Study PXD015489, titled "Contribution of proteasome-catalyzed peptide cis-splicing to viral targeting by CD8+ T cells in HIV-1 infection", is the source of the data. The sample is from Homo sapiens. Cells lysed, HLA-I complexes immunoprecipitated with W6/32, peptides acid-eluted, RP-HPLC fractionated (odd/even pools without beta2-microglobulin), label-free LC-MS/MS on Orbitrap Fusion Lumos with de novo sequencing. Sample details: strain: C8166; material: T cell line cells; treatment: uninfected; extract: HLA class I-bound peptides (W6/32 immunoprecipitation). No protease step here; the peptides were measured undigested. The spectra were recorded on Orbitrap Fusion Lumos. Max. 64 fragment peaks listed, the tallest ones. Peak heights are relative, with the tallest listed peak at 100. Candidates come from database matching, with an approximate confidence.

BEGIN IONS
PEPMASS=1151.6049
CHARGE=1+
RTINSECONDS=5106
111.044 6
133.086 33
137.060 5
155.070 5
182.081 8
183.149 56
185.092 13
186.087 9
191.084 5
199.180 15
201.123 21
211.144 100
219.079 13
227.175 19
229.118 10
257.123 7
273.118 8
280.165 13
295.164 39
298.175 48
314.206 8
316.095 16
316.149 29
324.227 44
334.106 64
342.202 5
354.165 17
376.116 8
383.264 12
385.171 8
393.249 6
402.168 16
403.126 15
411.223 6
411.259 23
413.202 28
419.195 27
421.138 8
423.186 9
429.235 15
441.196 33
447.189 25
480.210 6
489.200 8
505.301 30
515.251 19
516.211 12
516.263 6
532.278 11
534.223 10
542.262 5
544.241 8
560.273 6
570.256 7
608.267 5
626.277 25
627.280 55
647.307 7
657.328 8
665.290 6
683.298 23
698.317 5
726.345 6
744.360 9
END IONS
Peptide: MSDLLSPLLY
How sure: low
Next best: MSDLLSPILY [low]
Neutral mass: 1150.598 Da
Fragment assignments (first sequence):
ion	m/z
y1	182.081
a2	191.084
b2	219.079
y2	295.164
b3	334.106
a4	419.195
b4	447.189
y4	505.301
a5	532.278
b5-H2O	542.262
b5	560.273
b6	647.307
b7-H2O	726.345
b7	744.360